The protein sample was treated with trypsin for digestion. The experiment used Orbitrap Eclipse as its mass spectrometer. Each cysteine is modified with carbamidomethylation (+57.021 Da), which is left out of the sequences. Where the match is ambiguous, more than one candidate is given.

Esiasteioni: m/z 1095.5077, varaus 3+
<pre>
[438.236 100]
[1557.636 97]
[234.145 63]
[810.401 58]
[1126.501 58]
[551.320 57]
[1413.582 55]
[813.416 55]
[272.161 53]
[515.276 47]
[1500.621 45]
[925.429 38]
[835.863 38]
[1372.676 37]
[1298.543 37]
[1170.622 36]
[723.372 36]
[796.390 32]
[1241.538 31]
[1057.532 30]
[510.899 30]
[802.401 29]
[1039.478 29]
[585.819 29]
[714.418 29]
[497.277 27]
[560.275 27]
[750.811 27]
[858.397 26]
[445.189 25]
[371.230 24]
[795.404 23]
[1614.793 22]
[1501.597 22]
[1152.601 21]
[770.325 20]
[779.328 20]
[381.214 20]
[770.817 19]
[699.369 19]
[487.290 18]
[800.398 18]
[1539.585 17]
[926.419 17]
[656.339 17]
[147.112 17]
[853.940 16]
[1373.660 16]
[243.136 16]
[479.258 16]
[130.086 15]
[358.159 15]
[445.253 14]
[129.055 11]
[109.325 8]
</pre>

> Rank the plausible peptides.
TGLVGSPSNPFLSDLEIGSN(deam)GDSNDSGDLGFSK, 99%

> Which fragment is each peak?
130.086  y1-NH3
147.112  y1
234.145  y2
243.136  internal LE
272.161  b3
371.230  b4
381.214  y3
438.236  y4
497.277  b6-H2O
551.320  y5
560.275  internal PFLSD
656.339  internal PSNPFL
699.369  b8
723.372  y7
750.811  y15++
770.325  y16-H2O++
770.817  y16-NH3++
779.328  y16++
795.404  b9-H2O
796.390  b9-NH3
810.401  y8
813.416  b9
835.863  y17++
925.429  y9
1039.478  y10
1057.532  b11
1126.501  y11
1152.601  b12-H2O
1170.622  b12
1241.538  y12
1298.543  y13
1372.676  b14
1413.582  y14
1500.621  y15
1557.636  y16
1614.793  b16

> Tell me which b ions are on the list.
b3, b4, b8, b9, b11, b12, b14 and b16.